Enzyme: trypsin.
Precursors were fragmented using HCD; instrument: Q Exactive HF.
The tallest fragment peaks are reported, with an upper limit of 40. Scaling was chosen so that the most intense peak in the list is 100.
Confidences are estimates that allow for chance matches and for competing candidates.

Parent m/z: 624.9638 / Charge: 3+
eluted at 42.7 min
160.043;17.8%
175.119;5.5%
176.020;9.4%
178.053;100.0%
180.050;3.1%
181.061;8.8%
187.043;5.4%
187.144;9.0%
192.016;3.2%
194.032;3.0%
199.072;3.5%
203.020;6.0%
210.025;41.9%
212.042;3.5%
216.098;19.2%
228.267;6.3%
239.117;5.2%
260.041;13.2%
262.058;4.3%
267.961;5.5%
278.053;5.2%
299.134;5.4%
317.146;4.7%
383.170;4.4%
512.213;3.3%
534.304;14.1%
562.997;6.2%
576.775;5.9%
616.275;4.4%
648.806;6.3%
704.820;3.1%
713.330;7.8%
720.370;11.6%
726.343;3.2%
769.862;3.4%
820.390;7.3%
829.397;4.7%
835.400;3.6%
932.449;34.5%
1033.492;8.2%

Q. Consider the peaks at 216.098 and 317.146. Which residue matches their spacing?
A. A difference of 101.048 is observed; it matches threonine (T), residue mass 101.048.

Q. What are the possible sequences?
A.
- SQTIESGHTPDGEPYVR, probability 0.99

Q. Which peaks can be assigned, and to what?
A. y8 (932.449), b2 (216.098), y4 (534.304), y6 (720.370), y9 (1033.492), y13-H2O²⁺ (713.330), y15-H2O²⁺ (820.390), y12-H2O²⁺ (648.806), y10-H2O²⁺ (576.775), y1 (175.119), b3-H2O (299.134), y15²⁺ (829.397), b3 (317.146), internal SGHT (383.170), y7 (835.400), b2-NH3 (199.072), y14-H2O²⁺ (769.862)